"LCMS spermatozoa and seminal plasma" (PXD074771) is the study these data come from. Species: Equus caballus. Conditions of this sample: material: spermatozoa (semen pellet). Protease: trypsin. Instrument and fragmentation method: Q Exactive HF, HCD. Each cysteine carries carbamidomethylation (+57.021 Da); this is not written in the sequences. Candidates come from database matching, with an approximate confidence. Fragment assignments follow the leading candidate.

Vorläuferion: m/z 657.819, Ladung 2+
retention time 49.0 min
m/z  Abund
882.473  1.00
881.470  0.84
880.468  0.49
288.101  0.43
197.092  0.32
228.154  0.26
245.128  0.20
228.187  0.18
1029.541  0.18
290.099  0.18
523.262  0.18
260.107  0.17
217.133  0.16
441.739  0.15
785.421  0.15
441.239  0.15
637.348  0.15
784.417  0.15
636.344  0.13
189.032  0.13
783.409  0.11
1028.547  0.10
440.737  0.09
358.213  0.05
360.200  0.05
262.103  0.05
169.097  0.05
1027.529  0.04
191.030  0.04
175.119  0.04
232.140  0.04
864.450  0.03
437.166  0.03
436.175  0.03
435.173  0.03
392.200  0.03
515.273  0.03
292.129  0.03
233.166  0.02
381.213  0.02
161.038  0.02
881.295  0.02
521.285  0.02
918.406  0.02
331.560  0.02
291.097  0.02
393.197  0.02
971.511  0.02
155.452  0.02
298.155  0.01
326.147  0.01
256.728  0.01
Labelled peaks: 161.04 -> a(1), 175.12 -> y(1), 189.03 -> b(1), 232.14 -> y(2), 260.11 -> a(2), 288.10 -> b(2), 358.21 -> int. PFI, 360.20 -> y(3), 392.20 -> int. FPF, 435.17 -> b(3), 440.74 -> y(7)++, 523.26 -> y(4), 636.34 -> y(5), 783.41 -> y(6), 880.47 -> y(7), 1027.53 -> y(8)
Rank 1: [+27.9949]-CVFPFIYQGR
Reliability: 0.90
Not ruled out: -
Bond coverage: 9 of 9
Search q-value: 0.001
Source protein: Fibronectin type-II domain-containing protein (LOC100070087, A0A3Q2HNU3)
Position in protein: 44-53
Taxon: Equus caballus